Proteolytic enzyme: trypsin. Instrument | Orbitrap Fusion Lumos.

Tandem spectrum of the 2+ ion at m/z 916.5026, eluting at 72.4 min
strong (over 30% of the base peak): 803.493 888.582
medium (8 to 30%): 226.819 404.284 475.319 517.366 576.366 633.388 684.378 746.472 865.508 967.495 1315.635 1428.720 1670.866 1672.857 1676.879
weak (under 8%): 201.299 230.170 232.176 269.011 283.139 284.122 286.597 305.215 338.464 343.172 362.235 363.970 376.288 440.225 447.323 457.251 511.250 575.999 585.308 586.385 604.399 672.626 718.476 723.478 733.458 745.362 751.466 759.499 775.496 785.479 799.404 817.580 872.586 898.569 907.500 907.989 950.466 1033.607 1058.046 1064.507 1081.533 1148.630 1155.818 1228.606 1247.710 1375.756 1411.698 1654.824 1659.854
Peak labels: 283.139 (internal NPA), 284.122 (internal PAD), 305.215 (whole tag), 343.172 (y3-NH3), 376.288 (a1), 404.284 (b1), 440.225 (y4-NH3), 457.251 (y4), 511.250 (internal PADVQ), 517.366 (b2), 585.308 (y5), 586.385 (b3-H2O), 604.399 (b3), 684.378 (y6), 733.458 (b4-H2O), 751.466 (b4), 799.404 (y7), 865.508 (b5), 907.500 (prec-H2O^2), 907.989 (prec-NH3^2), 950.466 (y9-NH3), 967.495 (y9), 1033.607 (b7), 1064.507 (y10-NH3), 1081.533 (y10), 1148.630 (b8), 1228.606 (y11), 1315.635 (y12), 1375.756 (b10), 1411.698 (y13-NH3), 1428.720 (y13)
Shortlist:
- (tmtpro)-VLSFNPADVQPNAR - secure
Formula: C75[13C]7H131N21[15N]2O24
Error: -0.3 ppm
Share of listed intensity explained: 35%
Bond coverage: 9 of 13
Peptide ends: one end was not made by the enzyme
Order taken from the database: P6-A7, P11-R14